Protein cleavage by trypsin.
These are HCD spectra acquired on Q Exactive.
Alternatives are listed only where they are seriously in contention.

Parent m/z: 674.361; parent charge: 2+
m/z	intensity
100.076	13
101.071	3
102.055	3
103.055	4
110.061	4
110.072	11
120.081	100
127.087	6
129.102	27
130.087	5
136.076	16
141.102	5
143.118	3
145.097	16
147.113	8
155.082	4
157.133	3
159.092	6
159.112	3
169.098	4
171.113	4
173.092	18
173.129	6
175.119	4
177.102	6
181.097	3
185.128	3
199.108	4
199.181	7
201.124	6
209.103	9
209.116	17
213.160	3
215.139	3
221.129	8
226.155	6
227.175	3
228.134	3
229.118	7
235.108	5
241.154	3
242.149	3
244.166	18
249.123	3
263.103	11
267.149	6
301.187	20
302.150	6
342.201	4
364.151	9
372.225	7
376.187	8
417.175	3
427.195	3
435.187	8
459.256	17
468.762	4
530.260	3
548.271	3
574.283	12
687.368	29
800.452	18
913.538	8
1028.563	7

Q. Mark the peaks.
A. 147.113 -> y_1 +K, 244.166 -> y_2 +P, 301.187 -> y_3 +G, 372.225 -> y_4 +A, 459.256 -> y_5 +S, 574.283 -> y_6 +D, 687.368 -> y_7 +I, 800.452 -> y_8 +I, 913.538 -> y_9 +L, 1028.563 -> y_10 +D, 173.092 -> b_2 +AT, 435.187 -> b_4 +FD, 548.271 -> b_5 +L, 129.102 -> y_1-H2O, 130.087 -> y_1-NH3, 226.155 -> y_2-H2O, 155.082 -> b_2-H2O, 302.150 -> b_3-H2O, 417.175 -> b_4-H2O, 530.260 -> b_5-H2O, 145.097 -> a_2, 199.181 -> internal-LI-CO, 201.124 -> internal-DL-CO, 221.129 -> internal-TF-CO, 227.175 -> internal-LI, 229.118 -> internal-DL, 235.108 -> internal-FD-CO, 249.123 -> internal-TF, 263.103 -> internal-FD, 342.201 -> internal-DLI, 364.151 -> internal-TFD, 376.187 -> internal-FDL, 120.081 -> F immonium

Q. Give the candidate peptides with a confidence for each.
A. ATFDLIIDSAGPK (0.99)

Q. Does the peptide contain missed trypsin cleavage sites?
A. No missed cleavages.

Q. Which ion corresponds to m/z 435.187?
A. What appears at m/z 435.187 is b_4, namely the first 4 residues (ATFD), charge 1+.